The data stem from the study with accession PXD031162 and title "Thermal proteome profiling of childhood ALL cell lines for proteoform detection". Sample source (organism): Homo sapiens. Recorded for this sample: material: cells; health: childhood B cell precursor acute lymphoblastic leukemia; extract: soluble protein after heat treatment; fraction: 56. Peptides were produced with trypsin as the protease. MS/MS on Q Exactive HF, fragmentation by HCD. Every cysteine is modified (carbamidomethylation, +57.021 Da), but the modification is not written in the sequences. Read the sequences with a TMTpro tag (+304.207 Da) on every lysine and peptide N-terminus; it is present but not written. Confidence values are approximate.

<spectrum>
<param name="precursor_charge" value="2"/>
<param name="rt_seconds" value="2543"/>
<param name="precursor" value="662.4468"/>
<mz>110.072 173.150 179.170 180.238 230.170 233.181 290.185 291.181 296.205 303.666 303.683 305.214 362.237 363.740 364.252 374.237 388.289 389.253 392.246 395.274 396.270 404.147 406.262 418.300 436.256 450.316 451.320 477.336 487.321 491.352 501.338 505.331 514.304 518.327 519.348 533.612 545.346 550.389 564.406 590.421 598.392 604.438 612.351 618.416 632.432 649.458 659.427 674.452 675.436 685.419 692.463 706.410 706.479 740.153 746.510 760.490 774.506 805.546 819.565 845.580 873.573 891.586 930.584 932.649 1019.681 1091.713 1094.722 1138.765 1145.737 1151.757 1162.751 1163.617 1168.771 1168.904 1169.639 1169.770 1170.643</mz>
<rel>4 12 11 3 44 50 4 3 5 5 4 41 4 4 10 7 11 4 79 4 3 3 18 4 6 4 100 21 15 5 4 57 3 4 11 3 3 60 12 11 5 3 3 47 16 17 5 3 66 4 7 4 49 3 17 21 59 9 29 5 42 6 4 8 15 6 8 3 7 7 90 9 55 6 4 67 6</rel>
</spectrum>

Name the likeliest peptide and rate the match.
SILGVVK 99%

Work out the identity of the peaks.
451.320 is y1; 392.246 is b1; 675.436 is b4; 550.389 is y2; 774.506 is b5; 505.331 is b2; 706.479 is y4; 618.416 is b3; 873.573 is b6; 305.214 is intact tag; 819.565 is y5; 477.336 is a2; 649.458 is y3; 746.510 is a5; 632.432 is y3-NH3; 487.321 is b2-H2O; 590.421 is a3; 364.252 is a1; 932.649 is y6; 845.580 is a6

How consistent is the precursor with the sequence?
Using the theoretical m/z of 662.4464, one obtains an error of +0.6 ppm.

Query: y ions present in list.
y1, y2, y3, y4, y5 and y6.